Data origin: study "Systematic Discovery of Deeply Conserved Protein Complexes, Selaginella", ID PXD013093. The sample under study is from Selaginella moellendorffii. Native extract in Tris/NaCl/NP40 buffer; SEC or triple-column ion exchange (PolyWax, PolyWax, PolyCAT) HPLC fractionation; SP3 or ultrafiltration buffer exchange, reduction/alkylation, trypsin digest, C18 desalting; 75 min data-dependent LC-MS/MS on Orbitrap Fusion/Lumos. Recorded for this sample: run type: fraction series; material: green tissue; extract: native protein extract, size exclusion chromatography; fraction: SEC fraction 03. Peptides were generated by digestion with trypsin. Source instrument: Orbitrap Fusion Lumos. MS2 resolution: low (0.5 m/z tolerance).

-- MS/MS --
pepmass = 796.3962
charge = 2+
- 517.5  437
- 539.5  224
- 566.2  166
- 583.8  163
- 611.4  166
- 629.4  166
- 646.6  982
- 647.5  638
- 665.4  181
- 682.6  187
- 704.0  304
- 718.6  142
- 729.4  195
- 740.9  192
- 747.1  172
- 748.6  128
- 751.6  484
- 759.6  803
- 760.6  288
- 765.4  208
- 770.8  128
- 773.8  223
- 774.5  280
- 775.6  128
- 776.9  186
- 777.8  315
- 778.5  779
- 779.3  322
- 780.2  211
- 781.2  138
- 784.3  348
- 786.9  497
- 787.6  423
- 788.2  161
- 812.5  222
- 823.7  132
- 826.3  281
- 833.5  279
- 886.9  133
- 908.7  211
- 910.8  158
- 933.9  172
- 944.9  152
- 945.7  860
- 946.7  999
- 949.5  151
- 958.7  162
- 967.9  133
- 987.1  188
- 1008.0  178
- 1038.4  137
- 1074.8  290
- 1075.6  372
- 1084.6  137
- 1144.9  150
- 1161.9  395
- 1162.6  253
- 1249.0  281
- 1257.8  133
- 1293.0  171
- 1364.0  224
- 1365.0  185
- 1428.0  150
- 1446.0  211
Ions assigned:
946.7,b8
646.6,y6
945.7,y8
759.6,y7
517.5,y5
787.6,p-H2O^2
1161.9,y10
1075.6,b9
1074.8,y9
760.6,y7 isotope
833.5,b7
1364.0,y12
682.6,y12^2
1365.0,y12 isotope
629.4,b6-H2O
Match: LDDSSEWIESLGIK - almost certain, 99%
Bonds covered: 7 of 13
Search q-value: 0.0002
Precursor neutral mass: 1590.778 Da
Order taken from the database: L1-D2, D3-S4, S10-K14